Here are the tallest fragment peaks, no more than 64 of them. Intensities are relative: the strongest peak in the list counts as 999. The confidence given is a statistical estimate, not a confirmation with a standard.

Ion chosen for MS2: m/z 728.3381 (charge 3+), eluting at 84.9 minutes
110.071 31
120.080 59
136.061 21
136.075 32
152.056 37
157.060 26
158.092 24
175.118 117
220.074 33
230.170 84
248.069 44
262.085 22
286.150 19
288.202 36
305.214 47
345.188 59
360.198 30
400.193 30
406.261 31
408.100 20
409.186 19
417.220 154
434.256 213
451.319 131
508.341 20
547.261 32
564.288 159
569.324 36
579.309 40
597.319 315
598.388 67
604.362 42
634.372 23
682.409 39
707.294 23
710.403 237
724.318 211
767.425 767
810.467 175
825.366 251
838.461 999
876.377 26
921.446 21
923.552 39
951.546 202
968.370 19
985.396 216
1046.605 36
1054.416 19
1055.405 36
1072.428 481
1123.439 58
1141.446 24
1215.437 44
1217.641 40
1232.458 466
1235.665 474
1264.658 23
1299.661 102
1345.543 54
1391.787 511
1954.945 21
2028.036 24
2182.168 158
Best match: [+304.2071]-EYLGAIC[+57.0215]SC[+57.0215]TC[+57.0215]FGGQR (prob. 0.99)
Molecular formula: C85[13C]7H144N24[15N]2O29S3
Theoretical neutral mass: 2181.9930 Da
Intensity explained: 73%
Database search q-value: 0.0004
Protein match: Fibronectin (Fn1, P11276)
Protein positions: 2401-2416
Measured neutral mass: 2181.992 Da
Residues the ladder does not order: G14-Q15
Marked peaks: 175.118 y1 +R, 360.198 y3 +GQ, 417.220 y4 +G, 564.288 y5 +F, 724.318 y6 +C[+57.0215], 825.366 y7 +T, 985.396 y8 +C[+57.0215], 1072.428 y9 +S, 1232.458 y10 +C[+57.0215], 1345.543 y11 +I, 434.256 b1 +[+304.2071]-E, 597.319 b2 +Y, 710.403 b3 +L, 767.425 b4 +G, 838.461 b5 +A, 951.546 b6 +I, 158.092 y1-NH3, 286.150 y2-NH3, 400.193 y4-NH3, 547.261 y5-NH3, 707.294 y6-NH3, 968.370 y8-NH3, 1054.416 y9-H2O, 1055.405 y9-NH3, 1215.437 y10-NH3, 579.309 b2-H2O, 406.261 a1, 569.324 a2, 682.409 a3, 810.467 a5, 923.552 a6, 220.074 int. C[+57.0215]S-CO, 248.069 int. C[+57.0215]S, 262.085 int. C[+57.0215]T, 408.100 int. C[+57.0215]SC[+57.0215], 120.080 immonium F, 136.075 immonium Y, 305.214 cleaved tag

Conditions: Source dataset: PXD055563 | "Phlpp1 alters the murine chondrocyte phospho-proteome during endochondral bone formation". This one is from Mus musculus. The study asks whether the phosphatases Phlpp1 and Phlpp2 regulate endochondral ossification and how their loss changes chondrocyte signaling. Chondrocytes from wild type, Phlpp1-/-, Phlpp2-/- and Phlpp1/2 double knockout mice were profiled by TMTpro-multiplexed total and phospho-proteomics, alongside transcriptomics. Sample conditions: material: chondrocytes; extract: phosphopeptide enriched (Fe-NTA); fraction: 07. The digest was prepared with trypsin. Instrument used: Orbitrap Fusion Lumos.